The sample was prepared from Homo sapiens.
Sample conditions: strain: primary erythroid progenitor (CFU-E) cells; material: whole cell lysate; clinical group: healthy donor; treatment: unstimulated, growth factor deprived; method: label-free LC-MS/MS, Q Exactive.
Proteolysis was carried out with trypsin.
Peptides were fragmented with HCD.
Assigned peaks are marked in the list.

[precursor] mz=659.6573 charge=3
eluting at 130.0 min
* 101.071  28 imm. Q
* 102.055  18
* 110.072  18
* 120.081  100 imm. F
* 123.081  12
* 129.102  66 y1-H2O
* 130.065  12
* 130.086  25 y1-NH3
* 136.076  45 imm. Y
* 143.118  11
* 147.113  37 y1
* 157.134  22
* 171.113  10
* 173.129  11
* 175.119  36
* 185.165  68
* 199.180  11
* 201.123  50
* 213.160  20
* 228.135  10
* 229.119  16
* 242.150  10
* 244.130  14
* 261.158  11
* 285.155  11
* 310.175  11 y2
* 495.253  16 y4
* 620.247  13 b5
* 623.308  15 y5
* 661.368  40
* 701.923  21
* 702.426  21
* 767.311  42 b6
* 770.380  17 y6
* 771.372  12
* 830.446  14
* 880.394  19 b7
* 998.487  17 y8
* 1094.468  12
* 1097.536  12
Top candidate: M(+15.99)RNDSFIVDLFQGQYK (0.99)
Molecular formula: C88H133N23O27S | Monoisotopic mass: 1975.9462 Da | Error: +2.0 ppm | Intensity explained: 47% | Protein match: Ubiquitin carboxyl-terminal hydrolase 19 (USP19, O94966) | Protein positions: 636-651 | Species: Homo sapiens | Order taken from the database: M1-S5, D9-L10, G13-Q14